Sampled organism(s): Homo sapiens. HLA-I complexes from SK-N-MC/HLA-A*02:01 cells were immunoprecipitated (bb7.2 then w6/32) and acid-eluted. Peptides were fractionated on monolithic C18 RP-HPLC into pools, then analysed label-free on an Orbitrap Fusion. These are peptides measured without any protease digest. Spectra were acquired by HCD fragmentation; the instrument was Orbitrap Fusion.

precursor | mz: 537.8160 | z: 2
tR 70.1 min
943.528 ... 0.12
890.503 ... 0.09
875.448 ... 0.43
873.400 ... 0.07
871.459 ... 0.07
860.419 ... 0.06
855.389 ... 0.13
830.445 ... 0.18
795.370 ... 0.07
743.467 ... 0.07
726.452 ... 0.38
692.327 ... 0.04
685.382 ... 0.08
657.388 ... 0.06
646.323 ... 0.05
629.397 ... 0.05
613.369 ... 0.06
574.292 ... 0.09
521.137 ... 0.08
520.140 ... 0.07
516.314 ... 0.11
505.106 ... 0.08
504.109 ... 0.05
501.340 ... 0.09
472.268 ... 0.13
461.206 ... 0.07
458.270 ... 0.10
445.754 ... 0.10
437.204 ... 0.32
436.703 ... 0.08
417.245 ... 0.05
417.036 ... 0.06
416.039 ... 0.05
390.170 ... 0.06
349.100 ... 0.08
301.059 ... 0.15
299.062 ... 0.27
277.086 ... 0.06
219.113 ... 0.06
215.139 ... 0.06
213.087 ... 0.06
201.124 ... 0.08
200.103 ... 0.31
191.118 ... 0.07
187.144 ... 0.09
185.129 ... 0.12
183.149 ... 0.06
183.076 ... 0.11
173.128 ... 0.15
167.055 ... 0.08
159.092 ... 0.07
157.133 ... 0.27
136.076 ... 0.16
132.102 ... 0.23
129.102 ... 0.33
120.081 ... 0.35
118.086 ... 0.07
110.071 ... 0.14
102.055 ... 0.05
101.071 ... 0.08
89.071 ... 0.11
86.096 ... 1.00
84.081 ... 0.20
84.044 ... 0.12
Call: ALM(ox)EIKQLL
Confidence: 0.99
Lower-ranked matches: nothing close
Theoretical neutral mass: 1073.6155 Da; Explained intensity: 36%; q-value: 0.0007; Protein match: Cytochrome P450 7B1 (CYP7B1, O75881)
Assigned peaks:
* 132.102 = y1
* 501.340 = y4
* 743.467 = y6
* 890.503 = y7
* 445.754 = y7(2+)
* 185.129 = b2
* 461.206 = b4
* 574.292 = b5
* 830.445 = b7
* 943.528 = b8
* 472.268 = b8(2+)
* 157.133 = a2
* 390.170 = int. LM(ox)E
* 84.044 = imm E-H2O
* 84.081 = imm K-NH3
* 86.096 = imm L/I
* 101.071 = imm Q
* 102.055 = imm E